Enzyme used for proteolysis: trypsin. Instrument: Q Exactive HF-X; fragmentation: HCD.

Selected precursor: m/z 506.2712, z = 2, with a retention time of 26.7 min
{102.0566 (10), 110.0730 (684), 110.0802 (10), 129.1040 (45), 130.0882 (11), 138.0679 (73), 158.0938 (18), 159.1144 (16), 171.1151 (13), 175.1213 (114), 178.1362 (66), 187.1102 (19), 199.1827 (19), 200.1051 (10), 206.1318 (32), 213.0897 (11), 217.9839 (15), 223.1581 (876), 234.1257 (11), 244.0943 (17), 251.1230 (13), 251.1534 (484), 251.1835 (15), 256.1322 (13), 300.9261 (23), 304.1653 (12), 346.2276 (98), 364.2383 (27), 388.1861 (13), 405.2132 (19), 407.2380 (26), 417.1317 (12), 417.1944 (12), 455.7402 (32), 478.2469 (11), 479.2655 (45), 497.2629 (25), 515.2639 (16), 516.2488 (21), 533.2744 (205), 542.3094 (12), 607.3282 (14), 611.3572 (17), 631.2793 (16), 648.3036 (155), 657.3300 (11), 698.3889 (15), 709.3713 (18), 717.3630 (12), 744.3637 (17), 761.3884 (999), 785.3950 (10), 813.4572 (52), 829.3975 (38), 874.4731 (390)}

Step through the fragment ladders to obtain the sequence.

In neutral form, the 2+ precursor at m/z 506.2712 has a mass of 1010.528 Da.

Take water plus a proton (19.018) as the start and read the y series from the C-terminus:
y1 175.1213: +156.1035 = R
y2 304.1653: +129.0440 = E
y3 405.2132: +101.0479 = T
y4 533.2744: +128.0612 = Q
y5 648.3036: +115.0292 = D
y6 761.3884: +113.0848 = L/I
y7 874.4731: +113.0847 = L/I
How far from the last y ion to MH+? 137.06 = H

Beginning at a proton (1.007), read the b ions from the N-terminus:
b2 251.1534: +250.1461 = maybe H + L/I; order not shown
b3 364.2383: +113.0849 = L/I
b4 479.2655: +115.0272 = D
b5 607.3282: +128.0627 = Q
The gap from the last b ion to the whole peptide (MH+, less water) is 386.20, which corresponds to unidentified residues

We match the spectrum to HILDQTER, calculated mass 1010.515 Da. Telling L from I takes more than these masses.

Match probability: 99%
Matched peaks: imm. E 102.06, imm. H 110.07, y1-NH3 158.09, y1 175.12, a2 223.16, internal-DQ 244.09, b2 251.15, y2 304.17, b3-H2O 346.23, b3 364.24, y3-NH3 388.19, y3 405.21, b4 479.27, p-H2O++ 497.26, y4-H2O 515.26, y4-NH3 516.25, y4 533.27, b5 607.33, y5-NH3 631.28, y5 648.30, y6-NH3 744.36, y6 761.39, y7 874.47